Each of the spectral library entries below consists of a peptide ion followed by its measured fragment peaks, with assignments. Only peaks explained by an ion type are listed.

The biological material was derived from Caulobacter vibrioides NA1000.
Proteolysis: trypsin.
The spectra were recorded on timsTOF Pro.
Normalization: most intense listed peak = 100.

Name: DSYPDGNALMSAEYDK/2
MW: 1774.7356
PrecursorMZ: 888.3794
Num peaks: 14
262.14 7 y2
348.12 12 b3-H2O
366.13 3 b3
384.15 5 int PDGN
425.20 4 y3
617.22 4 b6-H2O
697.31 7 y13-NH3^2
712.31 19 y6
749.27 4 b7
787.34 18 y14^2
843.36 4 y7
956.43 9 y8
1410.62 100 y13
1775.75 19 p
Assignment confidence: 0.99

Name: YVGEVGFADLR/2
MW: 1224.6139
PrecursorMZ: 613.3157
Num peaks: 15
235.14 12 a2
263.14 2 b2
271.17 4 y2-NH3
288.20 7 y2
385.21 2 y3-H2O
431.18 2 b4-H2O
449.20 2 b4
474.26 10 y4
604.31 8 p-H2O^2
621.33 9 y5
678.36 72 y6
777.42 18 y7
906.46 9 y8
963.49 100 y9
1062.56 8 y10
Assignment confidence: 0.99